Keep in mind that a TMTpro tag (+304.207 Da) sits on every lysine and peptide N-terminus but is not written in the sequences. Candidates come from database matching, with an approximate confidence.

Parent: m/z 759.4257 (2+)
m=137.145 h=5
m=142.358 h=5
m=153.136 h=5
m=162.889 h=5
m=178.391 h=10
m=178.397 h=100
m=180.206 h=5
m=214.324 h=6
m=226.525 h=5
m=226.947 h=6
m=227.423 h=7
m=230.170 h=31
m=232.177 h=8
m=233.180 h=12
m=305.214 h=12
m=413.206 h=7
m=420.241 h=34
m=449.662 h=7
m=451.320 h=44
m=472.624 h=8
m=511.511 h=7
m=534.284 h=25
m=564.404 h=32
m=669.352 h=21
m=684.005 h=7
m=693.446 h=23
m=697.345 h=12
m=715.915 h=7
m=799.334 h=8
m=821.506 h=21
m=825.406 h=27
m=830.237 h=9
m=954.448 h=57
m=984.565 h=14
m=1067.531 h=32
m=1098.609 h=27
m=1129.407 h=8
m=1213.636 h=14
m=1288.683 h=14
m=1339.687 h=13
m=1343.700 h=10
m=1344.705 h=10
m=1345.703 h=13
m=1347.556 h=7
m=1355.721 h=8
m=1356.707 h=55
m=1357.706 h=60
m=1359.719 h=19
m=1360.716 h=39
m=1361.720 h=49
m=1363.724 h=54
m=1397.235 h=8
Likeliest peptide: DNYQELK
How sure: 99%
Modifications: only the fixed ones | Precursor error: -0.9 ppm | Explained intensity: 37% | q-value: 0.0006 | Protein's organism: Saccharomyces cerevisiae | Residues whose order the peaks leave open: none
Marked peaks: 305.21 [whole tag]; 420.24 [b1]; 451.32 [y1]; 534.28 [b2]; 564.40 [y2]; 669.35 [a3]; 693.45 [y3]; 697.35 [b3]; 821.51 [y4]; 825.41 [b4]; 954.45 [b5]; 984.57 [y5]; 1067.53 [b6]; 1098.61 [y6]

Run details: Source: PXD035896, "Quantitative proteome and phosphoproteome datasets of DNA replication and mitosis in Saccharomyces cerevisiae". Taxon: Saccharomyces cerevisiae. Sample details: strain: W303; material: cells; genotype: wild type; medium: YEPD (yeast extract, peptone, glucose); method: TMT isobaric labelling. Enzymatic digestion was performed using trypsin. Fragmentation technique: HCD.